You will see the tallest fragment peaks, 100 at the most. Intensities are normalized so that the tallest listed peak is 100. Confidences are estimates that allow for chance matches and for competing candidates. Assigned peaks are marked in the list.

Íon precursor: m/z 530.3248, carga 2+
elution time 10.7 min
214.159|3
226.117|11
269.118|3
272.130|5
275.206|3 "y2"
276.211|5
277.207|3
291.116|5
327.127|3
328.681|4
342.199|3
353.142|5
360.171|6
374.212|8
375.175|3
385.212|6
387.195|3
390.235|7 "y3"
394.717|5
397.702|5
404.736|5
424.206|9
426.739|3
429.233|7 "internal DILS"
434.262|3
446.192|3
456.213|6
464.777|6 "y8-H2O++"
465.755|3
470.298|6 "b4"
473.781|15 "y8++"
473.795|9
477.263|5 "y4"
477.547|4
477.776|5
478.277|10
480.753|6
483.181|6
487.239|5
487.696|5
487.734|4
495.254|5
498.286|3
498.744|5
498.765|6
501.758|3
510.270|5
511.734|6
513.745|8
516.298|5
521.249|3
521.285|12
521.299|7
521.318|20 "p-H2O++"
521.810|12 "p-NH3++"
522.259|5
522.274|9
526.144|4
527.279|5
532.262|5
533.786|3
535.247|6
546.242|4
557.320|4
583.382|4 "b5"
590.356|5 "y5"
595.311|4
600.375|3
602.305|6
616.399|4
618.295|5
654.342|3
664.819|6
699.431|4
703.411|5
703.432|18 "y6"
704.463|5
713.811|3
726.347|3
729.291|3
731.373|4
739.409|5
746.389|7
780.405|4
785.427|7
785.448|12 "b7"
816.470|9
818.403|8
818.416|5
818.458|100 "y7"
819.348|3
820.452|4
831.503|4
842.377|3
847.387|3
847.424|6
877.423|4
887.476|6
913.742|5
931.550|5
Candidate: IKDILSDKK
Reliability: near certain, 99%
Modified residues: none; Formula: C47H86N12O15; Error: +1.4 ppm; Explained intensity: 34%; Bond coverage: 7 of 8; Source protein: Protein-arginine deiminase type-4 (PADI4, E1BCN3); Taxon: Bos taurus; Residues whose order the peaks leave open: none

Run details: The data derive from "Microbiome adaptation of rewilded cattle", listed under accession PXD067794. Sample organism: Bos taurus. The protease used was trypsin. The peptides were measured on timsTOF Pro.